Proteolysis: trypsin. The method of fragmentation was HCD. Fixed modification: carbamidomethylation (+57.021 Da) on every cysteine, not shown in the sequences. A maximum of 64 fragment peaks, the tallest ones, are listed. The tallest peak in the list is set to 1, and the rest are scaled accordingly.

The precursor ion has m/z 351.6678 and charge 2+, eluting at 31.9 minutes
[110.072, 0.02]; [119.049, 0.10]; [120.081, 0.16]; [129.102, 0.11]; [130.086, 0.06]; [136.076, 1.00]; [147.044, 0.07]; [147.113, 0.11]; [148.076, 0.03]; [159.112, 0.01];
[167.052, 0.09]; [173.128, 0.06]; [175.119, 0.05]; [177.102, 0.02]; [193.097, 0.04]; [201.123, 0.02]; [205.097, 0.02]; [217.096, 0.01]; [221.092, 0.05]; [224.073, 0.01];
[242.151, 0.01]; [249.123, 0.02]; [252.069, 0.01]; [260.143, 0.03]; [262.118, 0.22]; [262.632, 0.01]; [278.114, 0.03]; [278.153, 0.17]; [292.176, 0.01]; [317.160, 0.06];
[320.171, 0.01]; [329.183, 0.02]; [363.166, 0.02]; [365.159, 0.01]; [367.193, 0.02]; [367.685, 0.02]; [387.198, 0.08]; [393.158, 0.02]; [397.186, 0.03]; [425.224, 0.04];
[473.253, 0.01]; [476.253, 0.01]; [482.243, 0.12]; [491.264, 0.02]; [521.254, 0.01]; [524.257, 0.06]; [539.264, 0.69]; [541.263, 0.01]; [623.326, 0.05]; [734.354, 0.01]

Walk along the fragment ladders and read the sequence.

The precursor, m/z 351.6678 with charge state 2+, has neutral mass 701.321 Da.

y ladder as read from the C-terminus, with water plus a proton (19.018) as the base:
y1 147.113: +128.095 = K
y2 278.153: +131.040 = M
y3 425.224: +147.071 = F
y4 482.243: +57.019 = G
y5 539.264: +57.021 = G
What remains between the final y ion and the whole peptide (MH+)? 163.06 = Y

In the b series, reading runs from the N-terminus and begins at a proton (1.007):
b2 221.092: +220.085 = a gap consistent with G + Y
b3 278.114: +57.022 = G
From the last b ion to the whole peptide (MH+, less water): 406.20 = residues not identified by this step

The matched peptide is YGGFMK, calculated mass 701.321 Da.

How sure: confident
Peak labels:
- imm(Y), 136.08
- y_5, 539.26
- int(GGF), 262.12
- y_2, 278.15
- imm(F), 120.08
- y_4, 482.24
- y_1-H2O, 129.10
- y_1, 147.11
- y_1-NH3, 130.09
- b_2, 221.09
- a_2, 193.10
- y_3, 425.22
- b_3, 278.11
- y_2-H2O, 260.14
- int(GF-CO), 177.10
- int(GGFM), 393.16
- int(GF), 205.10